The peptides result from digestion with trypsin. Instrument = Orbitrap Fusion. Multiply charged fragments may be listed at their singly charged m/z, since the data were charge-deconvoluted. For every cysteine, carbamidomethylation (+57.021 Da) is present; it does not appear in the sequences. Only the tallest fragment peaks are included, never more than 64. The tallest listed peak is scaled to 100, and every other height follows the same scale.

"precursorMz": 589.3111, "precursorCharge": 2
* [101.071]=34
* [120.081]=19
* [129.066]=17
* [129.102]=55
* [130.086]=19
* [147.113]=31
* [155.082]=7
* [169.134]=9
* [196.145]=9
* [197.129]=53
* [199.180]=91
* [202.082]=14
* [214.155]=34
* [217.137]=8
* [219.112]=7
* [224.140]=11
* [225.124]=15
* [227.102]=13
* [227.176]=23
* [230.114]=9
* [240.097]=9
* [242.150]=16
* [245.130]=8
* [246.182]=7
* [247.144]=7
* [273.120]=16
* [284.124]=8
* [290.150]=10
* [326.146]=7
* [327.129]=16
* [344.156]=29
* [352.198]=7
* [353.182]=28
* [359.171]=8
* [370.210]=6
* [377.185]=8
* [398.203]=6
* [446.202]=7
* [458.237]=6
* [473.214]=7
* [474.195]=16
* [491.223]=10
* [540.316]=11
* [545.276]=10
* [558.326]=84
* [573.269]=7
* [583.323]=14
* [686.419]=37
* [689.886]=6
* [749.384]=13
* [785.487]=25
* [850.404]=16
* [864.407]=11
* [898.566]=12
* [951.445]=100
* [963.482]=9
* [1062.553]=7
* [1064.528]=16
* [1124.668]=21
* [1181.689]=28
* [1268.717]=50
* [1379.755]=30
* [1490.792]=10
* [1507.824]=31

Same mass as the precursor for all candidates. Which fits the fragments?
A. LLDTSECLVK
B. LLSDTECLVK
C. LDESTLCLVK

The peptide is LLSDTECLVK (B). b and y ions that find a matching peak: 5 for A, 7 for B and 3 for C.

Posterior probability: 0.99
Matched peaks: {"147.113": "y1", "246.182": "y2", "749.384": "y6", "864.407": "y7", "951.445": "y8", "1064.528": "y9", "227.176": "b2", "129.102": "y1-H2O", "130.086": "y1-NH3", "199.180": "a2"}